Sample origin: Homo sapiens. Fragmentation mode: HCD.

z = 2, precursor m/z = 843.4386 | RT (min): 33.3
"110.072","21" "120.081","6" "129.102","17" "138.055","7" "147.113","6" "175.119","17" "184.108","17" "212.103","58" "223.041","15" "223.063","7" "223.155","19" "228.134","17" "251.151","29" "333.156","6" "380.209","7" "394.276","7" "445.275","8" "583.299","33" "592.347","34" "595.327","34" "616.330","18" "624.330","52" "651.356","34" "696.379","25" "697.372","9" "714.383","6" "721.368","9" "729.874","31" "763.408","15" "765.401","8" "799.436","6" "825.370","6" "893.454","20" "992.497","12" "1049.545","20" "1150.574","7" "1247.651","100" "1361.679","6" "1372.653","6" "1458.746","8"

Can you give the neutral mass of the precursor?
M = (m/z − 1.00728) × 2 = 1684.863 Da.

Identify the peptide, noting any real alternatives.
1) LNPNPTGVQNPHIER | very strong, 99%

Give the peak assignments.
110.072 (imm. H); 175.119 (y1); 184.108 (internal NP-CO); 212.103 (internal NP); 223.155 (internal HI-CO); 228.134 (b2); 251.151 (internal HI); 624.330 (y11²⁺); 651.356 (y5); 721.368 (y13-NH3²⁺); 729.874 (y13²⁺); 765.401 (y6); 893.454 (y7); 1049.545 (y9); 1247.651 (y11); 1361.679 (y12); 1458.746 (y13)

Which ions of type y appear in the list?
y1, y5, y6, y7, y9, y11, y12 and y13.

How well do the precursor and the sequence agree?
Using the theoretical m/z of 843.4395, one obtains an error of -1.1 ppm.

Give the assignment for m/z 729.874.
Ion: y13²⁺. m/z: 729.874. Corresponds to the last 13 residues (PNPTGVQNPHIER), charge 2+.

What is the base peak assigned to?
m/z 1247.651 corresponds to y11, i.e. the last 11 residues (PTGVQNPHIER), charge 1+.